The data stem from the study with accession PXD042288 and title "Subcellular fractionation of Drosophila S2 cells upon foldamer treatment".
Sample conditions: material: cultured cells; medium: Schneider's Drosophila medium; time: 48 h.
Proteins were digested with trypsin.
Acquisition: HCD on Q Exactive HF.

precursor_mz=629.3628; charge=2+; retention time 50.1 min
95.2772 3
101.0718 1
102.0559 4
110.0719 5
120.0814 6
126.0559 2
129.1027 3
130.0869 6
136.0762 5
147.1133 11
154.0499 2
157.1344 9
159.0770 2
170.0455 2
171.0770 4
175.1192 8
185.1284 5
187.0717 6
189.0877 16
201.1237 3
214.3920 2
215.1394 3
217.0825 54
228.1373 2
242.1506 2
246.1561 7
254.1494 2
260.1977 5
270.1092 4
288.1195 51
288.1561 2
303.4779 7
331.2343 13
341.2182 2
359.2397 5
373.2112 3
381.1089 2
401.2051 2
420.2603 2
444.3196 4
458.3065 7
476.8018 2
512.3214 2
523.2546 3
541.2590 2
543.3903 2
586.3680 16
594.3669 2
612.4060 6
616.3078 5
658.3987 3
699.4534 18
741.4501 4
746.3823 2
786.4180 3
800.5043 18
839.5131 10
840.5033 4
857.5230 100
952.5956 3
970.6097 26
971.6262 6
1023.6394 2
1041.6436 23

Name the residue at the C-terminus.
Arginine, symbol R.

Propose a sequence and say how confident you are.
SEALGTLQVLAR
Confidence in the match: confident, 99%
Alternative assignments: none in contention

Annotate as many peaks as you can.
857.5230 y8, 217.0825 b2, 288.1195 b3, 970.6097 y9, 1041.6436 y10, 800.5043 y7, 699.4534 y6, 586.3680 y5, 189.0877 a2, 839.5131 y8-H2O, 157.1344 internal AL-CO, 175.1192 y1, 458.3065 y4, 246.1561 y2, 185.1284 internal AL, 359.2397 y3, 270.1092 b3-H2O, 102.0559 immonium E, 840.5033 y8-NH3, 373.2112 a4, 215.1394 internal TL, 952.5956 y9-H2O, 476.8018 y9-H2O++, 242.1506 internal LQ, 401.2051 b4, 1023.6394 y10-H2O, 159.0770 internal GT, 512.3214 y10-H2O++, 420.2603 y8-H2O++, 541.2590 b6-H2O, 341.2182 internal LQV, 101.0718 immonium Q